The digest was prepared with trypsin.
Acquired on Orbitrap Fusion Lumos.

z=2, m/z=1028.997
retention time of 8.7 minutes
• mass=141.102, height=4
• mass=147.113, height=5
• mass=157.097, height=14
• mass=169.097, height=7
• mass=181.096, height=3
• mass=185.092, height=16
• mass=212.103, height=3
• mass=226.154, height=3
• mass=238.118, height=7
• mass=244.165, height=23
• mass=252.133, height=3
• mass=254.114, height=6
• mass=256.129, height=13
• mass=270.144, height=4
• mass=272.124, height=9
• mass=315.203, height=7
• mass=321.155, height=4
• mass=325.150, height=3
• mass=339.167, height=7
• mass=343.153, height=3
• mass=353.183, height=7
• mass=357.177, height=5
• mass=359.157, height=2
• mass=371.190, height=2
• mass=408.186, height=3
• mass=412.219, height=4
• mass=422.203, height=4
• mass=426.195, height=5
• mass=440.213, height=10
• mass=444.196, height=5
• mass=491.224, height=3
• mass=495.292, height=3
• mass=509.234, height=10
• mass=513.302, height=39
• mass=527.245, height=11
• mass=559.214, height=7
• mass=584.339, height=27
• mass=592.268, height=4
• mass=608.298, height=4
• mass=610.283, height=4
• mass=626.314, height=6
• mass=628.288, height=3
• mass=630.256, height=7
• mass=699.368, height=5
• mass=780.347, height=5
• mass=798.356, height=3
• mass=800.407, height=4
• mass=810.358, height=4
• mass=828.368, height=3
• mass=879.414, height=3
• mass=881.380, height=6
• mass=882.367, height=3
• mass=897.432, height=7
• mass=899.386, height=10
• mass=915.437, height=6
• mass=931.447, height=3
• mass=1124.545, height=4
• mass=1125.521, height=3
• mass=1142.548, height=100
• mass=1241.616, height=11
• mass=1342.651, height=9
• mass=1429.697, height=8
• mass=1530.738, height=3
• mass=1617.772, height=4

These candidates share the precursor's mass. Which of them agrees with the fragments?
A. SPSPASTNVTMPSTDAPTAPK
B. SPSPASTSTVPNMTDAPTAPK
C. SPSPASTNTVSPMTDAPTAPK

Result: B, SPSPASTSTVPNMTDAPTAPK. Matched b and y ions stand at 15 for A, 20 for B and 16 for C.

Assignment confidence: secure, 99%
Ions assigned:
y1 147.11
y2 244.17
y3 315.20
y5 513.30
y6 584.34
y7 699.37
y8 800.41
y9 931.45
y11 1142.55
y12 1241.62
y13 1342.65
y14 1429.70
y15 1530.74
y16 1617.77
b2 185.09
b3 272.12
b5 440.21
b6 527.25
b7 628.29
b10 915.44
y2-H2O 226.15
y5-H2O 495.29
y11-H2O 1124.55
y11-NH3 1125.52
b3-H2O 254.11
b5-H2O 422.20
b6-H2O 509.23
b7-H2O 610.28
b9-H2O 798.36
b10-H2O 897.43
a2 157.10
a5 412.22
internal PA-CO 141.10
internal PA 169.10
internal PN 212.10
internal SPA-H2O 238.12
internal APT-H2O 252.13
internal SPA 256.13
internal APT 270.14
internal PSPA 353.18
internal PAST 357.18
internal PNMTD 559.21
internal PNMTDA 630.26